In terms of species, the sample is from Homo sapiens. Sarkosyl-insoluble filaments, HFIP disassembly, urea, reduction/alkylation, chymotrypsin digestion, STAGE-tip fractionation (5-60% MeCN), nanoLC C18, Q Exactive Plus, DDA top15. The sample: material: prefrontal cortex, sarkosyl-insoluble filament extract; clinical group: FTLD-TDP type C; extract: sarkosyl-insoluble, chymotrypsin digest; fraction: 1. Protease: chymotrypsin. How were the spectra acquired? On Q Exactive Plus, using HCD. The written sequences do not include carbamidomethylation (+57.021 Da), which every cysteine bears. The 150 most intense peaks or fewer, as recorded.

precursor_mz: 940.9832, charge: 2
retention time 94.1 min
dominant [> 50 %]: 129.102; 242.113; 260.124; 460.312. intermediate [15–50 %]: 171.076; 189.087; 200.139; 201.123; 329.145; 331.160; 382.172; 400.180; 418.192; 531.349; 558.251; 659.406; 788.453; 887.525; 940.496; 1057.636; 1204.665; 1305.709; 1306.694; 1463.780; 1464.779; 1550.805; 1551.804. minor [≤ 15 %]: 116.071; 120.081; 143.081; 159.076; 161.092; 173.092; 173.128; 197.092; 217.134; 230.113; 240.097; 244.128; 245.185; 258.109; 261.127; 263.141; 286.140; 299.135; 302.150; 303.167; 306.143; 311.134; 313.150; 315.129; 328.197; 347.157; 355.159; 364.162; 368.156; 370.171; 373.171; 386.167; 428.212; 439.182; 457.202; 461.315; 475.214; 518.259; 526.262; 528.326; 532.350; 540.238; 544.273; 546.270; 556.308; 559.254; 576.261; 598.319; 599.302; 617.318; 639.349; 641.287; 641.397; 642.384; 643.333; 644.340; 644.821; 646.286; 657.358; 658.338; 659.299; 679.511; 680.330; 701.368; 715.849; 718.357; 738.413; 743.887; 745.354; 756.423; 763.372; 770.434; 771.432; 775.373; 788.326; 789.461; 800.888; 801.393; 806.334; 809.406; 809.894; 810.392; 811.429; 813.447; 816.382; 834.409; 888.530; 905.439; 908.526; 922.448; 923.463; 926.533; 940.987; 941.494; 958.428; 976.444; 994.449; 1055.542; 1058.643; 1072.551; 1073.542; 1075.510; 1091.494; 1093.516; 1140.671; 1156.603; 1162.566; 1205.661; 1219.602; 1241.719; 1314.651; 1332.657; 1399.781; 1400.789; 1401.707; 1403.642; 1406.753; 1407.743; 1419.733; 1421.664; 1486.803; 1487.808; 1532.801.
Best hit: STAASGTTM(+15.99)GLVEQAKSLL - 99%
Mods: oxidation on M9 | Monoisotopic mass: 1879.9561 Da | Explained intensity: 64% | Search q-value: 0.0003
Fragment ions: y2 at 245.185, y4 at 460.312, y5 at 531.349, y6 at 659.406, y7 at 788.453, y8 at 887.525, y11 at 1204.665, y12 at 1305.709, y13 at 1406.753, y14 at 1463.780, y15 at 1550.805, y16²⁺ at 811.429, b2 at 189.087, b3 at 260.124, b4 at 331.160, b5 at 418.192, b6 at 475.214, b7 at 576.261, b11 at 994.449, b12 at 1093.516, b15 at 1421.664, b16²⁺ at 775.373, y6-H2O at 641.397, y6-NH3 at 642.384, y7-H2O at 770.434, y14-CH4SO at 1399.781, y15-CH4SO at 1486.803, y15-H2O at 1532.801, b2-H2O at 171.076, b3-H2O at 242.113, b4-H2O at 313.150, b5-H2O at 400.180, b6-H2O at 457.202, b7-H2O at 558.251, b8-H2O at 659.299, b9-H2O at 806.334, b11-H2O at 976.444, b12-H2O at 1075.510, b15-H2O at 1403.642, b17-H2O²⁺ at 809.894, a2 at 161.092, a4 at 303.167, precursor²⁺ at 940.987, internal AA at 143.081, internal AS at 159.076, internal TA at 173.092, internal SL-CO at 173.128, internal AK at 200.139, internal SL at 201.123, internal AAS at 230.113, internal EQ-H2O at 240.097, internal TAA at 244.128, internal EQ at 258.109, internal EQA-H2O at 311.134, internal QAK at 328.197, internal EQA at 329.145, internal SGTT at 347.157, internal VEQA at 428.212, b3+i at 261.127, y4+i at 461.315, y5+i at 532.350, b7-H2O+i at 559.254, y7-H2O+i at 771.432, y7+i at 789.461, b17-H2O²⁺+i at 810.392, y8+i at 888.530, precursor²⁺+i at 941.494, y11+i at 1205.661, y14-CH4SO+i at 1400.789, y14+i at 1464.779, y15-CH4SO+i at 1487.808, y15+i at 1551.804